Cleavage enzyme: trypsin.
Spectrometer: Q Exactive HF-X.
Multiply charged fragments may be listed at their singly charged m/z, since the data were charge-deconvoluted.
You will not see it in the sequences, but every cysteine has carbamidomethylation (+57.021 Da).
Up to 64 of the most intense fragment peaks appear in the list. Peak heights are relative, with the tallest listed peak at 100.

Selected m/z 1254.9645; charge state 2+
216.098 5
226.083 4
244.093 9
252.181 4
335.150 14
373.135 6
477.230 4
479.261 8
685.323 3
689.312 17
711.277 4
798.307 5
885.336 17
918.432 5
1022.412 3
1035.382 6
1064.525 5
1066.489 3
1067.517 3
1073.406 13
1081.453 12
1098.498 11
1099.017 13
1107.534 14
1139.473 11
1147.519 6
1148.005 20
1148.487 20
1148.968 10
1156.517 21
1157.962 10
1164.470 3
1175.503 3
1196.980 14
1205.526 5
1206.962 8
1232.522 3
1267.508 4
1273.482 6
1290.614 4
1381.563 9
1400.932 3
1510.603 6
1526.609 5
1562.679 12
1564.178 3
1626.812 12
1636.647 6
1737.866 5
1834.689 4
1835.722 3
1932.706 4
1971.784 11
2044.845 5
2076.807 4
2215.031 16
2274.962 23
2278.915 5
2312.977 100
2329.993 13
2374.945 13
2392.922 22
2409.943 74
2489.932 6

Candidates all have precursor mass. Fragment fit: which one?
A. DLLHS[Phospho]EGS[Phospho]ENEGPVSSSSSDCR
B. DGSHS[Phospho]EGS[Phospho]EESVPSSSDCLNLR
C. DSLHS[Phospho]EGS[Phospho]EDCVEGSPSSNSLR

A
Totals of matched b and y ions: 9 for A, 0 for B and 0 for C.

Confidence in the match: 0.99
Fragment matches:
y2	335.150
y6	711.277
y7	798.307
y8	885.336
y10	1081.453
y12	1267.508
y13	1381.563
y14	1510.603
b4	479.261
y16-H3PO4	1636.647
y18-H3PO4	1932.706
y19-H3PO4++	1035.382
b11-H3PO4	1273.482
b14-H3PO4	1526.609
b20-H3PO4	2076.807